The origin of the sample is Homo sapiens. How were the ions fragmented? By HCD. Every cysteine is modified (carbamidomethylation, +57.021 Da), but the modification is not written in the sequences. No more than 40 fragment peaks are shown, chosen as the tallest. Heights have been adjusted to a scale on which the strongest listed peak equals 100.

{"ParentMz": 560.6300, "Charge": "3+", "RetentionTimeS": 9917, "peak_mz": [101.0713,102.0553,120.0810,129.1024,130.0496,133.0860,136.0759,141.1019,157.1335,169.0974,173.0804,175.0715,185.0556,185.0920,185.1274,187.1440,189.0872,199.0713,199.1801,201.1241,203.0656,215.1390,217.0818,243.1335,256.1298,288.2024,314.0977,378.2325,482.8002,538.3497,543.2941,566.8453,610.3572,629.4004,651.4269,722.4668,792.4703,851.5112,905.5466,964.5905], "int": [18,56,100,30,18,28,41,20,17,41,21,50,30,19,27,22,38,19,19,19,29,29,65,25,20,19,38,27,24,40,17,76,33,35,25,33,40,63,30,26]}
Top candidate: DSEESPAIEAIHLLR
Certainty: probable
Alternative assignments: none in contention
Elemental formula: C72H118N20O26; Calculated mass: 1678.8526 Da; Share of listed intensity explained: 42%; Backbone bonds with an ion: 9 of 14; Residues the ladder does not order: D1-S2, P6-A7, H12-L13, L14-R15
Identified fragments: 102.0553 is immonium E, 175.0715 is a2, 185.0556 is b2-H2O, 203.0656 is b2, 256.1298 is internal-SPA, 288.2024 is y2, 314.0977 is b3-H2O, 482.8002 is y8++, 538.3497 is y4, 566.8453 is y10++, 610.3572 is y11++, 651.4269 is y5, 722.4668 is y6, 851.5112 is y7, 964.5905 is y8